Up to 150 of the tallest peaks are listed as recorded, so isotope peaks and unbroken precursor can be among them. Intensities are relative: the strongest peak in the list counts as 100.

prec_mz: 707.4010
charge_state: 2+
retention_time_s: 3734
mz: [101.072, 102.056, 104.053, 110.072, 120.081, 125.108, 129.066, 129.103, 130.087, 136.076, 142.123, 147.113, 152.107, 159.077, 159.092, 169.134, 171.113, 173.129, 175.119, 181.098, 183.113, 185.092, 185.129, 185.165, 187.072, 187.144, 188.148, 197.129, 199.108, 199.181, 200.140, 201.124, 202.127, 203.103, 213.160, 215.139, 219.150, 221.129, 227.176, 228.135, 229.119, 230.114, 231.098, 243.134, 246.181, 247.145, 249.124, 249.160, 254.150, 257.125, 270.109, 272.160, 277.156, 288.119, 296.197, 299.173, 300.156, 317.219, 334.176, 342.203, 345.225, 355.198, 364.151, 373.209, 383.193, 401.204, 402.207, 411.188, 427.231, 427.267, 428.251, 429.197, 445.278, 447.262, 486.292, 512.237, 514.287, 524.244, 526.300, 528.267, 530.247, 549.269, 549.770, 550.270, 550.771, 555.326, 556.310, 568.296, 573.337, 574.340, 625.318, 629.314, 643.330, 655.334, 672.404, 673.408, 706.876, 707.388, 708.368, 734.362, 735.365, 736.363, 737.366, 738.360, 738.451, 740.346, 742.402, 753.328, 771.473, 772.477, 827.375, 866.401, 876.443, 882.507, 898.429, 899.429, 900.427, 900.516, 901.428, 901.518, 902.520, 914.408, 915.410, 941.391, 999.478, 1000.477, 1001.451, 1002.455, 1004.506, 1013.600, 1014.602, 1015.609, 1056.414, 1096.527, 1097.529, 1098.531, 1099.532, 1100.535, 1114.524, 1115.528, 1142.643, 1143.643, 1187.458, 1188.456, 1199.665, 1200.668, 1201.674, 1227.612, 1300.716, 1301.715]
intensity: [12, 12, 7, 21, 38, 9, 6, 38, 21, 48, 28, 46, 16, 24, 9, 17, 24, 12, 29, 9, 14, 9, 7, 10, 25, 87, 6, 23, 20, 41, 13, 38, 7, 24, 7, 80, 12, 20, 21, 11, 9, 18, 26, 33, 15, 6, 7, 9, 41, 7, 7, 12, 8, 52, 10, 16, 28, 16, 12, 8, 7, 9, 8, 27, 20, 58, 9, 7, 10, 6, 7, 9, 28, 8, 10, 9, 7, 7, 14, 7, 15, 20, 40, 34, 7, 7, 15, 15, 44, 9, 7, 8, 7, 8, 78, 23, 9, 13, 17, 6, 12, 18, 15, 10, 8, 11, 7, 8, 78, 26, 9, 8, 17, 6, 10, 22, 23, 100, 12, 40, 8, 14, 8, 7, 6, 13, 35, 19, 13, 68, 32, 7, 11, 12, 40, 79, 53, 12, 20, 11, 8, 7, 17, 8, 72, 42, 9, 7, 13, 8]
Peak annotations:
147.113 → y1 +K
246.181 → y2 +V
317.219 → y3 +A
445.278 → y4 +Q
573.337 → y5 +Q
672.404 → y6 +V
771.473 → y7 +V
900.516 → y8 +E
1013.600 → y9 +L
1142.643 → y10 +E
1199.665 → y11 +G
1300.716 → y12 +T
215.139 → b2 +LT
272.160 → b3 +G
401.204 → b4 +E
514.287 → b5 +L
643.330 → b6 +E
742.402 → b7 +V
129.103 → y1-H2O
130.087 → y1-NH3
427.267 → y4-H2O
428.251 → y4-NH3
556.310 → y5-NH3
882.507 → y8-H2O
197.129 → b2-H2O
254.150 → b3-H2O
383.193 → b4-H2O
625.318 → b6-H2O
187.144 → a2
373.209 → a4
486.292 → a5
270.109 → internal TGE-H2O
288.119 → internal TGE
299.173 → internal QAV
300.156 → internal GEL
342.203 → internal LEV
427.231 → internal VQQA
429.197 → internal GELE
101.072 → immonium Q
102.056 → immonium E
188.148 → a2 13C
402.207 → b4 13C
574.340 → y5 13C
673.408 → y6 13C
772.477 → y7 13C
901.518 → y8 13C
902.520 → y8 13C2
1014.602 → y9 13C
1015.609 → y9 13C2
1143.643 → y10 13C
1200.668 → y11 13C
1201.674 → y11 13C2
1301.715 → y12 13C
Suggested sequence: LTGELEVVQQAVK
Match probability: 99%
Alternative assignments: none
Chemical formula: C62H108N16O21
Monoisotopic mass: 1412.7875 Da
Intensity explained: 48%
Bonds covered: 12 of 12
Precursor neutral mass: 1412.787 Da
Residues the ladder does not order: none

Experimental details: The sample was obtained from Homo sapiens. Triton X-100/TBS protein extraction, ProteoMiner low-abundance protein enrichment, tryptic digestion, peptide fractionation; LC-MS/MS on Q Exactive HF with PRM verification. Experimental condition: material: bladder tissue; method: LC-MS/MS, Q Exactive HF. Fragmented by HCD.